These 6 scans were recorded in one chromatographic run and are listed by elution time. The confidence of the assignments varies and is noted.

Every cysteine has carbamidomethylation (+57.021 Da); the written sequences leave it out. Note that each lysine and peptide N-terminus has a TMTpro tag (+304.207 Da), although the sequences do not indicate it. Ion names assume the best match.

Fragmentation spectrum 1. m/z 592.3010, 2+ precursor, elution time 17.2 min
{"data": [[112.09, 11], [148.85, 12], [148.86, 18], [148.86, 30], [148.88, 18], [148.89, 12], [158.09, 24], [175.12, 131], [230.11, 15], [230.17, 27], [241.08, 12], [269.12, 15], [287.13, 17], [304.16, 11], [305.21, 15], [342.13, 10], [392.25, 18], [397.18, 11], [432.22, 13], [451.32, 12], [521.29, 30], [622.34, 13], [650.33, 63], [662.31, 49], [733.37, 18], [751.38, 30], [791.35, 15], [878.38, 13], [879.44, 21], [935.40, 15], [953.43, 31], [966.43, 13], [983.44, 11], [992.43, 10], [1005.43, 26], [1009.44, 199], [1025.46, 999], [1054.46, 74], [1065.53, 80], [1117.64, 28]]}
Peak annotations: none
Peptide candidates: no peptide assigned
Precursor neutral mass: 1182.587 Da

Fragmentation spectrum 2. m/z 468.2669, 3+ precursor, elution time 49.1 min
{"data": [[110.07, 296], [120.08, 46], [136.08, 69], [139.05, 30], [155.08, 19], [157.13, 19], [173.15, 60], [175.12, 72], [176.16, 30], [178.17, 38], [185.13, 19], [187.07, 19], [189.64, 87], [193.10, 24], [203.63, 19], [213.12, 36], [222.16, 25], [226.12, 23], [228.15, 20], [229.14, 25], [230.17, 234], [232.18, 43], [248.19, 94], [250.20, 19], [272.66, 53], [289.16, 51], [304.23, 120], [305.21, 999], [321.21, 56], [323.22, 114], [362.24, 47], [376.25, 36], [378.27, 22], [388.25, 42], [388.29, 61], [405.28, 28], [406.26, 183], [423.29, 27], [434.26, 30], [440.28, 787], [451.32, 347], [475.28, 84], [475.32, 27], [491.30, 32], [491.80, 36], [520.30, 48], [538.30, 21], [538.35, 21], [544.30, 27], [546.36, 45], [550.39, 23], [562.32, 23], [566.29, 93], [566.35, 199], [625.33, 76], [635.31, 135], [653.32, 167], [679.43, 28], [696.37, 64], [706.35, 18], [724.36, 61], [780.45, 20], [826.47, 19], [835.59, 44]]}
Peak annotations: 305.21 is whole tag, 451.32 is y1, 566.35 is y2, 406.26 is b1, 653.32 is b3, 635.31 is b3-H2O, 566.29 is b2, 625.33 is a3, 696.37 is a4, 724.36 is b4, 679.43 is y3, 378.27 is a1, 538.30 is a2, 706.35 is b4-H2O
Peptide candidates:
1. TCSAIDK, probability 0.95
Matched intensity: 42% | Precursor neutral mass: 1401.779 Da

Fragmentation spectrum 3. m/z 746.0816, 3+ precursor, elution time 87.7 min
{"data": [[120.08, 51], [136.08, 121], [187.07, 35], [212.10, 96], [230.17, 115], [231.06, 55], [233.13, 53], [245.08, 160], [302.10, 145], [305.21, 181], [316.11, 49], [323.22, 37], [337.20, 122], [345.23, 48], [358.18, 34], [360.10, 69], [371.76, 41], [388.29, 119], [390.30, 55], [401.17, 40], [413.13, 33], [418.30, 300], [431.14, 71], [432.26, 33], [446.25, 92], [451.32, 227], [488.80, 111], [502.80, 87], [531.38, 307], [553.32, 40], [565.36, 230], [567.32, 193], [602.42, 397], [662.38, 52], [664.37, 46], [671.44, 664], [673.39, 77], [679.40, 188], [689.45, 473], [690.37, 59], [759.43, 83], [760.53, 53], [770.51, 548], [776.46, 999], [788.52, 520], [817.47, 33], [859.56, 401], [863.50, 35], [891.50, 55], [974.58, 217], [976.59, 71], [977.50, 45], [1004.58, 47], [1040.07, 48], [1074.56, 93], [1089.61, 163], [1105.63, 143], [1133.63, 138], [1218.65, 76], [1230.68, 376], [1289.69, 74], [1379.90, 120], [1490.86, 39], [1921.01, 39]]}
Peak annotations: none
Peptide candidates: not identified
Precursor neutral mass: 2235.223 Da

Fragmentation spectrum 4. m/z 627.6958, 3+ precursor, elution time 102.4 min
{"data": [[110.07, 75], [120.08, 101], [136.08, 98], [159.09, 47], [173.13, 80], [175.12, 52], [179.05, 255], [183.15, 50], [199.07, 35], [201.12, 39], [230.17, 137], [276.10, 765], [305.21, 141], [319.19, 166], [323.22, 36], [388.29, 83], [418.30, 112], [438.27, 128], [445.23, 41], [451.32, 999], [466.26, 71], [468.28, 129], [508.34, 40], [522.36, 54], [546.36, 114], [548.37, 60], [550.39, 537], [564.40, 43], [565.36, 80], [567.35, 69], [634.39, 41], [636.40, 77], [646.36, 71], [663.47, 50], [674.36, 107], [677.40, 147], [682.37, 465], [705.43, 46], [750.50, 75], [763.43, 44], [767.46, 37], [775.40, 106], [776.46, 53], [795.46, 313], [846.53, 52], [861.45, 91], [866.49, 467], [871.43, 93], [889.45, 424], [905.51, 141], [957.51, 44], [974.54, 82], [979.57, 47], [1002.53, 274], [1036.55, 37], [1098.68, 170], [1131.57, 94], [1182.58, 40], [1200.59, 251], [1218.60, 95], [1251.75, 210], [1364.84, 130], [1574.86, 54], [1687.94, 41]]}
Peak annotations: none
Peptide candidates: no peptide assigned
Precursor neutral mass: 1880.066 Da

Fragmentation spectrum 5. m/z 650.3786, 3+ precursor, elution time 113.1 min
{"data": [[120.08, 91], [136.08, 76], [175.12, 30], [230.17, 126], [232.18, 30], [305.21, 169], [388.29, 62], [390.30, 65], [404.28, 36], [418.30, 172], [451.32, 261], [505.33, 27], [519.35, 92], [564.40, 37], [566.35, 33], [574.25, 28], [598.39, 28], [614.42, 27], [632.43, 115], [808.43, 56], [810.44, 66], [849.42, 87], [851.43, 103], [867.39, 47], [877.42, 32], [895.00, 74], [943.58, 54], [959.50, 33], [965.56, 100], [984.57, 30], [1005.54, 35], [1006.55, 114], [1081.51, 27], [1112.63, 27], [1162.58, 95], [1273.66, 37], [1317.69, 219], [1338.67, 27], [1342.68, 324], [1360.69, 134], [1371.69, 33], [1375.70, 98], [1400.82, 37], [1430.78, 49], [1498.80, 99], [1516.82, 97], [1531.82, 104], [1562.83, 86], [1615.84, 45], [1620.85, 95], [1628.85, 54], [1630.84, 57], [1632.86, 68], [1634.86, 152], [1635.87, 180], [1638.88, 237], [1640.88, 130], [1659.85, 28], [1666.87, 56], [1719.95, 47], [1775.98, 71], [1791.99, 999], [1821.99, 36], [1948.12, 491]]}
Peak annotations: none
Peptide candidates: no reliable match
Precursor neutral mass: 1948.114 Da

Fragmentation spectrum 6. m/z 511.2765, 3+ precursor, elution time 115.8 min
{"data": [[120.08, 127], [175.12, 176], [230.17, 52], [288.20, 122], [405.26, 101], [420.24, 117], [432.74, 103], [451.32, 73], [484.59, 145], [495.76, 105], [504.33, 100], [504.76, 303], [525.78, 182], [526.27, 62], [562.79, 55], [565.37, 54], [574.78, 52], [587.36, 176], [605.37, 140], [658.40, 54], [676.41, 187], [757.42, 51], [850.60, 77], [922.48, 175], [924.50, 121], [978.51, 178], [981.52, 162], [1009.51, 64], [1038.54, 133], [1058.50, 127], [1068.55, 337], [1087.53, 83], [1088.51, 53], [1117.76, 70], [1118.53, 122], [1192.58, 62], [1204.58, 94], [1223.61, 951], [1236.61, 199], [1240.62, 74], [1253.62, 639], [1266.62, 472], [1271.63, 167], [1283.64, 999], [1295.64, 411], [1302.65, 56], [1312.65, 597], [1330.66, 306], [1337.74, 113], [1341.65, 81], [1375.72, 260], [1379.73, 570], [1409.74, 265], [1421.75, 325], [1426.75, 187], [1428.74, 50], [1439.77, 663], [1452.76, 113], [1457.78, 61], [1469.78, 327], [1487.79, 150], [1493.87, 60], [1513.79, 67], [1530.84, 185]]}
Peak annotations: none
Peptide candidates: not identified
Precursor neutral mass: 1530.808 Da

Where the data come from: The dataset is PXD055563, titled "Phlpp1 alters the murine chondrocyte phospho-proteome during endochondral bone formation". Sampled organism(s): Mus musculus. Experimental condition: material: chondrocytes; extract: total protein (unenriched); fraction: 04. Peptides were produced with trypsin as the protease. Recorded on Orbitrap Fusion Lumos.